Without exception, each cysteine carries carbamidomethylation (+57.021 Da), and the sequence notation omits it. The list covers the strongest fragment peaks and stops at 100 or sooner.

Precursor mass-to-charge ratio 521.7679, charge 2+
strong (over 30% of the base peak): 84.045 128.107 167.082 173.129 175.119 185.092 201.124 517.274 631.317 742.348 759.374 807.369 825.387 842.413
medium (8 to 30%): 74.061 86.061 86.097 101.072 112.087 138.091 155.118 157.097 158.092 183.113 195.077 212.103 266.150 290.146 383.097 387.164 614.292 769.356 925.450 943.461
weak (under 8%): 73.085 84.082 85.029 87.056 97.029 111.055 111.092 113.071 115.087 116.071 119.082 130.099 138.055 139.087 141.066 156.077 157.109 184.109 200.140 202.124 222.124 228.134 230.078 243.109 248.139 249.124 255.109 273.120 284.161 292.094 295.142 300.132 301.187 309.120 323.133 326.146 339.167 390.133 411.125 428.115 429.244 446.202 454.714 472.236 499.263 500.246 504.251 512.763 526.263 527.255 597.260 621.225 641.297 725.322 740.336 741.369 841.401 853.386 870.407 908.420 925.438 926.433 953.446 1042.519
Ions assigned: 175.119: y1, 517.274: y5, 631.317: y6, 759.374: y7, 842.413: y8, 201.124: b2, 284.161: b3, 526.263: b5, 157.109: y1-H2O, 158.092: y1-NH3, 499.263: y5-H2O, 500.246: y5-NH3, 614.292: y6-NH3, 741.369: y7-H2O, 742.348: y7-NH3, 825.387: y8-NH3, 183.113: b2-H2O, 266.150: b3-H2O, 173.129: a2, 512.763: p-H2O^2, 157.097: PS-CO internal, 167.082: PS-H2O internal, 184.109: T(-h2o)Q-CO internal, 185.092: PS internal, 212.103: T(-h2o)Q internal, 243.109: QN internal, 255.109: NSA-H2O internal, 273.120: NSA internal, 326.146: T(-h2o)QN internal, 84.045: immonium Q-NH3, 86.097: immonium L/I, 87.056: immonium N, 101.072: immonium Q, 112.087: immonium R-NH3
Match: SLT(-h2o)QNSAPSR - 90%
Modified residues: dehydration on T3 | Elemental formula: C42H71N15O16 | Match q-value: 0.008 | Protein's organism: Homo sapiens | Order not shown by the fragments: S1-L2, S6-S9

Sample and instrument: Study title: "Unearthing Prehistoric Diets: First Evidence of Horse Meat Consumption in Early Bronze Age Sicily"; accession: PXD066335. The sample under study is from Homo sapiens. Organic residues scraped from Early Bronze Age (Castelluccian) pottery sherds from a Sicilian hilltop ritual site were analysed by paleoproteomics and lipid GC-MS to identify foods processed in the vessels. A subset of 25 sherds selected by vessel type and context was extracted for proteins and analysed by LC-MS/MS with searches for ancient protein modifications, alongside procedural blanks. Sample conditions: material: pottery residue (ceramic sherd powder); setting: archaeological site, Early Bronze Age ritual enclosure; time: Early Bronze Age (third millennium BCE); extract: sequential acidic and alkaline SDS extraction, pooled. Proteolytic enzyme: trypsin. What were the spectra measured on? Q Exactive Plus. Fragments with a clear isotope pattern were recalculated as singly charged ions.